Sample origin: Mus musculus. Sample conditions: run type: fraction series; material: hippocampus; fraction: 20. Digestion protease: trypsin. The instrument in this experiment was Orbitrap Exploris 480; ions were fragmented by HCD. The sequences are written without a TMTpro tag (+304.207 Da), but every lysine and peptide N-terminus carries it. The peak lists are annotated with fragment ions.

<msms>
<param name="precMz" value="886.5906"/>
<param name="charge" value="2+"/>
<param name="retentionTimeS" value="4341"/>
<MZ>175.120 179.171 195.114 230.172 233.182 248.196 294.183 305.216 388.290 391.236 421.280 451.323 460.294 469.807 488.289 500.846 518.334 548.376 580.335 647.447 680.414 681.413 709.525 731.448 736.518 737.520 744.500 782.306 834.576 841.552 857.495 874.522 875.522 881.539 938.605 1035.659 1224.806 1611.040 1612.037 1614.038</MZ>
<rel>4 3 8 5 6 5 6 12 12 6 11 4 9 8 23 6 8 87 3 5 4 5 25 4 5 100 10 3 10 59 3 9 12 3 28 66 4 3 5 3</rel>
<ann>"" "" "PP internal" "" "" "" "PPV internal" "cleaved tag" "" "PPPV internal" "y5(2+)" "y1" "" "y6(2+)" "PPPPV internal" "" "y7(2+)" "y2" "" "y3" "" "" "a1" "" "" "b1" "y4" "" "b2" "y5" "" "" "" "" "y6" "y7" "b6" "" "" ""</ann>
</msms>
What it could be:
  KPPPPVPK 0.99
Elemental formula: C66[13C]21H145N13[15N]6O18
Precursor error: +7.0 ppm
Intensity explained: 81%
Cleavages seen: 7 of 7
From protein: Disks large-associated protein 4 (Dlgap4, B1AZP2)
Residues: 924-931
Protein's organism: Mus musculus
Measured neutral mass: 1771.167 Da
Residues the ladder does not order: none